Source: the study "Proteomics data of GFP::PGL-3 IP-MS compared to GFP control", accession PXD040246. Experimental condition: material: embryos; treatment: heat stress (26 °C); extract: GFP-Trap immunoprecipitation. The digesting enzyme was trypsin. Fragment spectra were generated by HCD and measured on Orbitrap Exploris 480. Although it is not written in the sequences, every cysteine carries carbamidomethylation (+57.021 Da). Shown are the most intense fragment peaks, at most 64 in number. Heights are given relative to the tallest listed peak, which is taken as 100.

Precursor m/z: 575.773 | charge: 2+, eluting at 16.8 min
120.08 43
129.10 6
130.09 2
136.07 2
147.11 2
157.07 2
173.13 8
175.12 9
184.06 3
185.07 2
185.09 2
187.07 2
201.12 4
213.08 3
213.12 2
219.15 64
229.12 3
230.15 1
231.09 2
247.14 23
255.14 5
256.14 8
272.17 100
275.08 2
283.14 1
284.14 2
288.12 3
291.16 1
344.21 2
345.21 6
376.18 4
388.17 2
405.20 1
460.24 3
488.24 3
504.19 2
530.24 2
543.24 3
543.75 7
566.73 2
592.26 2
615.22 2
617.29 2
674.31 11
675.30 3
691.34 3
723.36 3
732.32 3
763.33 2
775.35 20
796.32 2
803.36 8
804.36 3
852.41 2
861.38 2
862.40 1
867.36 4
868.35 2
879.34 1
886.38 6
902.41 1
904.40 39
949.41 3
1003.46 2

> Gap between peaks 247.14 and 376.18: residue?
Gap 129.04: glutamate (E), residue mass 129.04.

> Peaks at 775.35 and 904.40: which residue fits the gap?
The observed gap, 129.05, agrees with the residue mass of glutamate (E), 129.04.

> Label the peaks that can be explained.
{"175.12": "y1 +R", "272.17": "y2 +P", "488.24": "y4 +TD", "617.29": "y5 +E", "674.31": "y6 +G", "775.35": "y7 +T", "904.40": "y8 +E", "1003.46": "y9 +V", "247.14": "b2 +FV", "376.18": "b3 +E", "255.14": "y2-NH3", "219.15": "a2", "185.09": "int DP-CO", "187.07": "int GE", "201.12": "int VE-CO", "213.08": "int DP", "229.12": "int VE", "231.09": "int ET", "288.12": "int ETG", "120.08": "immonium F"}

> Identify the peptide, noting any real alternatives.
1) FVETGETDPR [near certain, 99%]

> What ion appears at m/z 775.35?
m/z 775.35 is identified as y7, representing the last 7 residues (TGETDPR), charge 1+.